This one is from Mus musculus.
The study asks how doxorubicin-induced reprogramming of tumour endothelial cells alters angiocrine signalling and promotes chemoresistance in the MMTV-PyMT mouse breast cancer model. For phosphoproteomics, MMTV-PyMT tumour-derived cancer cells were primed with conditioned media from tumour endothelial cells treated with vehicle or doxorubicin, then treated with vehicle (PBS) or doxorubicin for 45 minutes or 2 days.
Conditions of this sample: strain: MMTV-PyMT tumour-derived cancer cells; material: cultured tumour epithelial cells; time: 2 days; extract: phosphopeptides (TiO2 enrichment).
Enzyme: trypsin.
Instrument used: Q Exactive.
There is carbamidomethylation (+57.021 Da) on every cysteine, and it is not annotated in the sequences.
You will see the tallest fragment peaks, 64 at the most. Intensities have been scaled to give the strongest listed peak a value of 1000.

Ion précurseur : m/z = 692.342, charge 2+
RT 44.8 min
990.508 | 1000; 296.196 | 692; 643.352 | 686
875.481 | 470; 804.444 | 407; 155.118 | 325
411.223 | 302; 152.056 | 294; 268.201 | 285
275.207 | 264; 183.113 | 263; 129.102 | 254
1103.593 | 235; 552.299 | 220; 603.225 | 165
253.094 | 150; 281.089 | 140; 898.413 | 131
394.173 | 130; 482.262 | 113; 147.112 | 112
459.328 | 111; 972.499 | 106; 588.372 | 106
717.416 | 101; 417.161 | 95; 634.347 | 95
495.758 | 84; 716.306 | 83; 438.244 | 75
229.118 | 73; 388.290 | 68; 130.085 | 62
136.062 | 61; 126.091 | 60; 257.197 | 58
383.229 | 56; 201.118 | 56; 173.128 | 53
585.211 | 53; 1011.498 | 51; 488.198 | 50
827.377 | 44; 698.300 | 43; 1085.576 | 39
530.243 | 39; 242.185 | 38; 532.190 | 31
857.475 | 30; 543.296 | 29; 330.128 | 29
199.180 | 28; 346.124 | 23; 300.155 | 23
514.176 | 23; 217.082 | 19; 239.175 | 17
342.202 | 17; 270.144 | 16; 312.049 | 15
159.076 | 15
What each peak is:
m/z 147.112: y1 +K
m/z 275.207: y2 +K
m/z 388.290: y3 +I
m/z 459.328: y4 +A
m/z 588.372: y5 +E
m/z 717.416: y6 +E
m/z 804.444: y7 +S
m/z 875.481: y8 +A
m/z 438.244: y8++
m/z 990.508: y9 +D
m/z 495.758: y9++
m/z 1103.593: y10 +L
m/z 552.299: y10++
m/z 281.089: b2 +S[Phospho]L
m/z 394.173: b3 +L
m/z 129.102: y1-H2O
m/z 130.085: y1-NH3
m/z 257.197: y2-H2O
m/z 857.475: y8-H2O
m/z 972.499: y9-H2O
m/z 1085.576: y10-H2O
m/z 543.296: y10-H2O++
m/z 183.113: b2-H3PO4
m/z 296.196: b3-H3PO4
m/z 411.223: b4-H3PO4
m/z 482.262: b5-H3PO4
m/z 827.377: b8-H3PO4
m/z 898.413: b9-H3PO4
m/z 1011.498: b10-H3PO4
m/z 253.094: a2
m/z 643.352: precursor-H3PO4++
m/z 159.076: int(AS)
m/z 217.082: int(SE)
m/z 229.118: int(LD)
m/z 242.185: int(IK)
m/z 300.155: int(LDA)
m/z 330.128: int(EEA)
m/z 342.202: int(LLD)
m/z 346.124: int(SEE)
m/z 417.161: int(ASEE)
Candidates, best first: {"S[Phospho]LLDASEEAIKK": 0.99}
Molecular formula: C56H99N14O24P
Cleavages seen: 10 of 11
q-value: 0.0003
Protein match: Vinculin (Vcl, Q64727)
Protein positions: 721-732
Organism: Mus musculus
Precursor neutral mass: 1382.669 Da
Order taken from the database: S1-L2